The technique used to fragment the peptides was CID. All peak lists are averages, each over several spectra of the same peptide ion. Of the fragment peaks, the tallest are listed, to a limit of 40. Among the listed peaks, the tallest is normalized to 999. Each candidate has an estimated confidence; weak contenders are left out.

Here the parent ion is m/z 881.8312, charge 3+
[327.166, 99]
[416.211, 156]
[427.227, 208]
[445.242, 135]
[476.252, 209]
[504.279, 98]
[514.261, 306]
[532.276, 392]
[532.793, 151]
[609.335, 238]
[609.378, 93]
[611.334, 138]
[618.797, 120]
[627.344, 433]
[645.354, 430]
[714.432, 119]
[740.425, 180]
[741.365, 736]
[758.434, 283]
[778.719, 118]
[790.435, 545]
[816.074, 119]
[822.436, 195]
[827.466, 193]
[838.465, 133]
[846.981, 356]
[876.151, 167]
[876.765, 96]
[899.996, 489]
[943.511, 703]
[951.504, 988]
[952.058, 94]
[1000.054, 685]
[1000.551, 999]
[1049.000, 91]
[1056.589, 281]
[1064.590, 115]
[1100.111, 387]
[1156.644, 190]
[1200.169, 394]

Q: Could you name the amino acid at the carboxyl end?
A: K = lysine.

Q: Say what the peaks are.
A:
- 416.211: y(4)
- 741.365: y(7)
- 951.504: y(9)
- 476.252: y(9)^2+
- 1064.590: y(10)
- 532.793: y(10)^2+
- 899.996: y(17)^2+
- 943.511: y(18)^2+
- 1000.054: y(19)^2+
- 1056.589: y(20)^2+
- 1100.111: y(21)^2+
- 1156.644: y(22)^2+
- 1200.169: y(23)^2+
- 445.242: b(4)
- 532.276: b(5)
- 645.354: b(6)
- 758.434: b(7)
- 790.435: b(15)^2+
- 846.981: b(16)^2+
- 952.058: b(18)^2+
- 1000.551: b(19)^2+
- 427.227: b(4)-18
- 514.261: b(5)-18
- 627.344: b(6)-18
- 740.425: b(7)-18
- 827.466: b(8)-18
- 838.465: b(16)-17^2+
- 504.279: a(5)
- 876.151: prec-17^3+

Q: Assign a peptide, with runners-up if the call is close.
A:
  IMSLSILSPGRPDIVLPLPVEPN(deam)GK (very strong)